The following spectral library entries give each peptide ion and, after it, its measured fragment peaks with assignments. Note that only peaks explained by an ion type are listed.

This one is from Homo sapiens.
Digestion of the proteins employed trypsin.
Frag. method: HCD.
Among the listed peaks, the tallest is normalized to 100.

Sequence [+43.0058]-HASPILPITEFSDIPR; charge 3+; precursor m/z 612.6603
175.12 (I=6) y1
181.07 (I=7) b1
183.15 (I=34) internal-PI-CO
203.10 (I=8) internal-TE-CO
211.14 (I=21) internal-PI
231.10 (I=8) internal-TE
235.11 (I=6) internal-FS
252.11 (I=7) b2
255.14 (I=5) y2-NH3
272.17 (I=25) y2
285.16 (I=6) y5-H2O^2+
294.18 (I=18) internal-PIT-H2O
312.19 (I=6) internal-PIT
321.13 (I=5) b3-H2O
339.14 (I=41) b3
380.21 (I=15) b7^2+
385.25 (I=33) y3
418.18 (I=5) b4-H2O
500.28 (I=15) y4
521.28 (I=4) a5
549.28 (I=76) b5
578.80 (I=6) y10-H2O^2+
587.31 (I=39) y5
634.37 (I=5) a6
662.36 (I=89) b6
734.38 (I=69) y6
863.42 (I=38) y7
872.50 (I=5) b8
964.47 (I=100) y8
1077.55 (I=8) y9
1174.61 (I=40) y10
Estimated probability: 0.99